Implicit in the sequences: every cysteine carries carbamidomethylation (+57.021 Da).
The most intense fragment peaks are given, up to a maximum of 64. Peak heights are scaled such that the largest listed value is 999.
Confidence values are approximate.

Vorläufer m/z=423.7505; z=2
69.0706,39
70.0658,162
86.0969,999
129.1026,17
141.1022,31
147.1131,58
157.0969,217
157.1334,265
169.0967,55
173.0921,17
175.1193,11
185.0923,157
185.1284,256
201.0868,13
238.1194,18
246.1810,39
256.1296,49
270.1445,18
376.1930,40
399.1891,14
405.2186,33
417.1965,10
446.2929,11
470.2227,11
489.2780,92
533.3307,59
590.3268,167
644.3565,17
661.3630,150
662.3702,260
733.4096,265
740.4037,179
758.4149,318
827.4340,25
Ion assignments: y1 at 147.1131 | y2 at 246.1810 | y4 at 446.2929 | y5 at 533.3307 | y6 at 662.3702 | y7 at 733.4096 | b2 at 185.1284 | y1-H2O at 129.1026 | y6-H2O at 644.3565 | b5-H2O at 470.2227 | a2 at 157.1334 | int AE-CO at 173.0921 | int AE at 201.0868 | int ESSL at 417.1965 | immonium L/I at 86.0969
Match: IAESSLVK - 0.99
Intensity explained: 56%
Bonds covered: 6 of 7
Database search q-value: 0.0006
Residues whose order the peaks leave open: S5-L6

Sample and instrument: The sample under study is from Arabidopsis thaliana. Experimental condition: strain: Col-0; material: root; treatment: biotin 150 µM, 1 h; extract: streptavidin pull-down of biotinylated proteins. Digest: trypsin. Instrument = Q Exactive HF. Charge deconvolution was applied to those fragments whose charge was readable.